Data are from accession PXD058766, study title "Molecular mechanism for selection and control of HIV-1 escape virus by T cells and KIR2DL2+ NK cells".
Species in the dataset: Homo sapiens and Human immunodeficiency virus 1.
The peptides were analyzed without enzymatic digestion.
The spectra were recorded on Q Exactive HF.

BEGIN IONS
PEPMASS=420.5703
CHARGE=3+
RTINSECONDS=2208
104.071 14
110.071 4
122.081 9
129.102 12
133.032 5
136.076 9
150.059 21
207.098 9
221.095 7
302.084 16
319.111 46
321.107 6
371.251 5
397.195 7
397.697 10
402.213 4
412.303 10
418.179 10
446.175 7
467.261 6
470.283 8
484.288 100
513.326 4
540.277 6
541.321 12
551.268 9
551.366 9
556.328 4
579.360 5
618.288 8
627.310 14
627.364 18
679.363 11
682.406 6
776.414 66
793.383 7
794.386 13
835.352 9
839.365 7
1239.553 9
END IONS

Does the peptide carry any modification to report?
The answer is no.

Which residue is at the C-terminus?
M (methionine).

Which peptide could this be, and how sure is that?
RVIDPKKAMAM
How sure: 99%

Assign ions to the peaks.
y1 at 150.06, y2 at 221.10, y5 at 551.27, y6 at 679.36, y7 at 776.41, b4 at 484.29, b4-NH3 at 467.26, int(PKKAM) at 556.33, int(PKKAMA) at 627.36

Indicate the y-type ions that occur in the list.
y1, y2, y5, y6 and y7.